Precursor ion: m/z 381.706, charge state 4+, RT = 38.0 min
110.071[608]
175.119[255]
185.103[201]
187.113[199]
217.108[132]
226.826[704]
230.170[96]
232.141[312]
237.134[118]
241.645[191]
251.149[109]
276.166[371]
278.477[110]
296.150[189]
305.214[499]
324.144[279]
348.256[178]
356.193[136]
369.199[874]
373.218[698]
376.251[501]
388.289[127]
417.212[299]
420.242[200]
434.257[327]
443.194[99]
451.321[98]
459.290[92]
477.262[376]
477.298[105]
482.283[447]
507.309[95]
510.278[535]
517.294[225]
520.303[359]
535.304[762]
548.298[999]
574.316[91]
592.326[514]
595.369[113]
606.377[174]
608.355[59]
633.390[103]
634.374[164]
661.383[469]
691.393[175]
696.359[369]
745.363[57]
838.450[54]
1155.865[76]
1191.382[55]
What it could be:
1. [+304.2071]-ATDVHWHPTR: 0.99
Modifications: a TMTpro tag on the N-terminus
Elemental formula: C62[13C]7H103N19[15N]2O18
Monoisotopic mass: 1522.7965 Da
Matched intensity: 40%
Bond coverage: 9 of 9
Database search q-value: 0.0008
Order not shown by the fragments: none
Fragment ions: {"110.071": "imm(H)", "175.119": "y1", "187.113": "y3 2+", "276.166": "y2", "278.477": "y6 3+", "305.214": "whole tag", "348.256": "a1", "356.193": "y3-NH3", "373.218": "y3", "376.251": "b1", "417.212": "y6 2+", "459.290": "b2-H2O", "477.298": "b2", "510.278": "y4", "574.316": "b3-H2O", "592.326": "b3", "691.393": "b4", "696.359": "y5"}
Another precursor seems to contribute: [+304.2071]-DGALLHGR, 3+, precursor 381.56. Ions: y2 232.141, y3 369.199, b2 477.262, y4 482.283, b3 548.298, y5 595.369, b4 661.383

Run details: Proteolytic enzyme: trypsin. Instrument used: Orbitrap Fusion Lumos.